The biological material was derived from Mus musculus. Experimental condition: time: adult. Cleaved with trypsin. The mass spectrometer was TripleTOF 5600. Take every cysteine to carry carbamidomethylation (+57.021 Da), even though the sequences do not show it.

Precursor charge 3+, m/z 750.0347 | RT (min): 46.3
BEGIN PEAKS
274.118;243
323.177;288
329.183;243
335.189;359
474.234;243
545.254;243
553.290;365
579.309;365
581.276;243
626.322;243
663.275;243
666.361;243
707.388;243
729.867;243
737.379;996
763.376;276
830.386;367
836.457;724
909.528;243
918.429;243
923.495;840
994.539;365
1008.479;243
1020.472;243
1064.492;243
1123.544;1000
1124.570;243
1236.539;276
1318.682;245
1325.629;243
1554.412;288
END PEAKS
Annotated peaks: 329.183: int(AGIS); 335.189: y(3)+; 553.290: y(11)-H2O++; 579.309: y(5)+; 581.276: b(6)+; 626.322: y(12)++; 737.379: y(7)+; 836.457: y(8)+; 923.495: y(9)+; 994.539: y(10)+; 1123.544: y(11)+; 1325.629: b(13)+
Leading candidate: MAHAGISLSEQEASVASPFTSK (0.90)
Modified residues: none
Formula: C96H154N26O34S
Calculated monoisotopic mass: 2247.0841 Da
Intensity explained: 55%
Backbone bonds with an ion: 9 of 21
Protein: Probable cation-transporting ATPase 13A5 (Atp13a5, Q3TYU2)
Protein's organism: Mus musculus
Observed mass: 2247.082 Da
Residues the ladder does not order: M1-I6, S7-E10, A16-S17, P18-F19, T20-K22